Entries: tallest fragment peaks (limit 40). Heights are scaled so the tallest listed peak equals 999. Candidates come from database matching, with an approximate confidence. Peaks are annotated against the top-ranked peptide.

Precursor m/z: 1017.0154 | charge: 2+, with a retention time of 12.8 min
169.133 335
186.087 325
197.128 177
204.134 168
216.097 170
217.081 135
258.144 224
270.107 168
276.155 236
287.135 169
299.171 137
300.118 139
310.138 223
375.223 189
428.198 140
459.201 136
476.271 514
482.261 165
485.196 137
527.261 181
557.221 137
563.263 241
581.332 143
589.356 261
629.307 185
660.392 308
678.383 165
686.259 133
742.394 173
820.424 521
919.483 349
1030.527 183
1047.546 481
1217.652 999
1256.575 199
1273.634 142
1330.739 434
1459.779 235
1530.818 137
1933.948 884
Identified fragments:
1217.652: y11
820.424: y7
476.271: y4
1047.546: y9
1330.739: y12
919.483: y8
186.087: b2
660.392: y6
589.356: y5
276.155: y2
1459.779: y13
258.144: y2-H2O
375.223: y3
1030.527: y9-NH3
216.097: int NT
287.135: b3
270.107: b3-NH3
485.196: b5-H2O
557.221: b6-NH3
1530.818: y14
299.171: int GIQ
459.201: int QVC(cam)A
217.081: int TD
686.259: b7-NH3
Possible sequences: {"ANTDTAELGIQVC(cam)ALTVEK": 0.99}
Formula: C85H145N23O32S
Theoretical neutral mass: 2032.0147 Da
Precursor mass error: +0.8 ppm
Bonds covered: 14 of 18
Precursor neutral mass: 2032.016 Da
Residues whose order the peaks leave open: A1-N2, D4-T5, G9-I10, E18-K19

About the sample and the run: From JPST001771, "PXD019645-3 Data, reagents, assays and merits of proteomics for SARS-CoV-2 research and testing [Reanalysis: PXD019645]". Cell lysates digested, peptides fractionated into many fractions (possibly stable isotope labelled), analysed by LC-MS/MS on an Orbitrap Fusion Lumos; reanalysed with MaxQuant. Conditions of this sample: material: cells. Protease: trypsin. Recorded on Orbitrap Fusion Lumos.